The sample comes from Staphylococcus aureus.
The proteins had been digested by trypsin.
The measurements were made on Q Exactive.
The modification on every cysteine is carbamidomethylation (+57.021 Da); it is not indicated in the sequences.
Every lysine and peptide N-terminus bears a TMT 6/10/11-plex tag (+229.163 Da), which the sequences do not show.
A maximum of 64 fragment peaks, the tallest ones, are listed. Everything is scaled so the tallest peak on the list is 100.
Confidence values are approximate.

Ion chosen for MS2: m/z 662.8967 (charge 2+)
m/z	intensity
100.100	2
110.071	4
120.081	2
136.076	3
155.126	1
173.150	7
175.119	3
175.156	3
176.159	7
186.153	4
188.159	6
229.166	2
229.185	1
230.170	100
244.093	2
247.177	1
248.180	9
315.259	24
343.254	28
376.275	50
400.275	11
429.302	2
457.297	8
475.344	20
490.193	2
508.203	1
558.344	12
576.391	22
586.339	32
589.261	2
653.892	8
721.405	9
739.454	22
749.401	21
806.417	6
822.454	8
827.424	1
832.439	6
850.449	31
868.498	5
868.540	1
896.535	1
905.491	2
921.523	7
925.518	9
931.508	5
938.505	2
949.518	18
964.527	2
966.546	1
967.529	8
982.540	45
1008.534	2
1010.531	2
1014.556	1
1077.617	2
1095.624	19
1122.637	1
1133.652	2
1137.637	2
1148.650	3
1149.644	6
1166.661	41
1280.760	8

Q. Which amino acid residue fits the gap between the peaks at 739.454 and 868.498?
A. The separation is 129.044, consistent with glutamate (E) at residue mass 129.043.

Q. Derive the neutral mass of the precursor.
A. Computed: 1323.779 Da. Method: (m/z − 1.00728) × 2.

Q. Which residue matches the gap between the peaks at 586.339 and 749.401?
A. Gap 163.062: tyrosine (Y), residue mass 163.063.

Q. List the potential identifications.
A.
* LGGEYTVK: 0.99

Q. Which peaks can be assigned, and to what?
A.
136.076,Imm-Y
230.170,cleaved tag
244.093,internal GGE
315.259,a1
343.254,b1
376.275,y1
400.275,b2
429.302,a3
457.297,b3
475.344,y2
558.344,a4
576.391,y3
586.339,b4
653.892,precursor-H2O 2+
721.405,a5
739.454,y4
749.401,b5
822.454,a6
832.439,b6-H2O
850.449,b6
868.498,y5
921.523,a7
925.518,y6
931.508,b7-H2O
949.518,b7
964.527,y7-H2O
982.540,y7

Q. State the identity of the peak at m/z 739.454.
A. m/z 739.454 is identified as y4, representing the last 4 residues (YTVK), charge 1+.

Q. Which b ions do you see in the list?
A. b1, b2, b3, b4, b5, b6 and b7.

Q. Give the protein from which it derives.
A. Phage repressor protein (NCTC5664_02859, A0A167QYC2), residues 158 to 165; it is shared, with other genes numbering 3.

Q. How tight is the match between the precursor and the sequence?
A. Compared with the calculated m/z (662.8975), the error amounts to -1.2 ppm.